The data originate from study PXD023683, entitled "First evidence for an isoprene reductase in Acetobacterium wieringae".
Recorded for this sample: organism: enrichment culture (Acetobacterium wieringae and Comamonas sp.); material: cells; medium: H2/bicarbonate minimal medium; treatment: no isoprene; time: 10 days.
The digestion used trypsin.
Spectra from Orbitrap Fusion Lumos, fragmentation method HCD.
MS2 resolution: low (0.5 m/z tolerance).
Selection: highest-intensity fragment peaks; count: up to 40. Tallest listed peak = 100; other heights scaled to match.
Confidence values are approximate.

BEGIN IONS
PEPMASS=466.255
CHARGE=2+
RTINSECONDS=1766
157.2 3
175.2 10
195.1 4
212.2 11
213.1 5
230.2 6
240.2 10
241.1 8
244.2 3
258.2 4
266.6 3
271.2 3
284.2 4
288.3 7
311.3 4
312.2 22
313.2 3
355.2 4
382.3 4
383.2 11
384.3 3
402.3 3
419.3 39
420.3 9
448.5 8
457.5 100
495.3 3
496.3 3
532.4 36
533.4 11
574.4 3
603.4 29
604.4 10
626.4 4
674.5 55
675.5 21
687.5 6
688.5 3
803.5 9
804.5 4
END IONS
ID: QEAAIMIR
Probability correct: 99%
Modified residues: none
Formula: C39H70N12O12S
Monoisotopic mass: 930.4957 Da
Explained intensity: 86%
Bond coverage: 7 of 7
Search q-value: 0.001
Neutral mass: 930.495 Da
Identified fragments: y1-H2O at 157.2 | y1 at 175.2 | a2 at 230.2 | b2-H2O at 240.2 | b2 at 258.2 | y2-NH3 at 271.2 | y2 at 288.3 | b3-H2O at 311.3 | b3-NH3 at 312.2 | b4-H2O at 382.3 | b4-NH3 at 383.2 | b4-NH3 isotope at 384.3 | y3 at 419.3 | y3 isotope at 420.3 | precursor-H2O 2+ at 457.5 | b5-H2O at 495.3 | y4 at 532.4 | y4 isotope at 533.4 | y5 at 603.4 | y5 isotope at 604.4 | b6-H2O at 626.4 | y6 at 674.5 | y6 isotope at 675.5 | y7 at 803.5 | y7 isotope at 804.5